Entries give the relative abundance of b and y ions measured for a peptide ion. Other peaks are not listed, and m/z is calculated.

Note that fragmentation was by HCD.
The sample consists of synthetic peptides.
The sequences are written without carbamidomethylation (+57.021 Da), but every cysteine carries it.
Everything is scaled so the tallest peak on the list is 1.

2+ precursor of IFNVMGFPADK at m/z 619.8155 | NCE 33
147.113(0.096) [y1]
261.160(0.478) [b2]
262.140(0.146) [y2]
333.177(0.045) [y3]
375.203(0.300) [b3]
430.230(1.000) [y4]
474.271(0.038) [b4]
577.298(0.083) [y5]
634.320(0.364) [y6]
765.360(0.535) [y7]
864.428(0.128) [y8]
978.471(0.260) [y9]
1125.540(0.088) [y10]

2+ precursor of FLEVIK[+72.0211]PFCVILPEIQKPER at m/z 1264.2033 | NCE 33
175.119(0.618) [y1]
261.160(0.613) [b2]
390.202(1.000) [b3]
489.271(0.577) [b4]
996.547(0.880) [y8]
1109.631(0.529) [y9]
1222.715(0.406) [y10]

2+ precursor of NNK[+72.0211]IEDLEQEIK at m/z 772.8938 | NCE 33
147.113(0.627) [y1]
229.093(0.230) [b2]
260.197(0.220) [y2]
389.239(0.110) [y3]
429.209(1.000) [b3]
517.298(0.245) [y4]
542.293(0.088) [b4]
646.341(0.132) [y5]
658.851(0.239) [y10++]
759.425(0.194) [y6]
874.452(0.345) [y7]
1003.494(0.976) [y8]
1116.578(0.660) [y9]
1316.694(0.278) [y10]

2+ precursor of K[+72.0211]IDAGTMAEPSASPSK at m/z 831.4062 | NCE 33
147.113(0.298) [y1]
314.207(0.278) [b2]
331.198(0.420) [y3]
418.230(0.151) [y4]
429.234(0.505) [b3]
500.271(0.199) [b4]
673.352(1.000) [y7]
802.394(0.201) [y8]
873.431(0.235) [y9]
1105.519(0.174) [y11]
1162.541(0.436) [y12]
1233.578(0.203) [y13]
1348.605(0.581) [y14]

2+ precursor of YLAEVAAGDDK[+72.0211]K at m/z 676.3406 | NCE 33
147.113(0.474) [y1]
277.155(0.759) [b2]
347.229(0.578) [y2]
348.192(0.284) [b3]
462.256(0.243) [y3]
477.234(0.183) [b4]
577.283(0.075) [y4]
634.304(0.479) [y5]
647.340(0.068) [b6]
705.341(0.578) [y6]
776.378(1.000) [y7]
875.447(0.491) [y8]
1004.490(0.365) [y9]
1075.527(0.926) [y10]
1188.611(0.091) [y11]

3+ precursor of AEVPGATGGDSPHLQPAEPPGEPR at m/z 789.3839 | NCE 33
175.119(0.055) [y1]
201.087(0.597) [b2]
272.172(0.302) [y2]
278.148(0.010) [y5++]
300.155(0.062) [b3]
326.674(0.079) [y6++]
454.230(0.022) [b5]
475.241(0.081) [y9++]
525.267(0.020) [b6]
555.289(0.079) [y5]
652.341(0.821) [y6]
712.868(0.106) [y13++]
740.357(0.036) [b9]
756.384(0.061) [y14++]
781.384(0.062) [y7]
793.384(0.016) [b17++]
813.897(0.016) [y15++]
842.408(0.039) [y16++]
852.421(0.044) [y8]
870.919(0.161) [y17++]
921.442(0.196) [y18++]
949.474(1.000) [y9]
956.961(0.093) [y19++]
985.472(0.231) [y20++]
1033.998(0.452) [y21++]
1077.532(0.198) [y10]
1083.532(0.012) [y22++]
1190.616(0.123) [y11]
1327.675(0.031) [y12]
1417.671(0.019) [b15]
1424.728(0.065) [y13]
1511.760(0.045) [y14]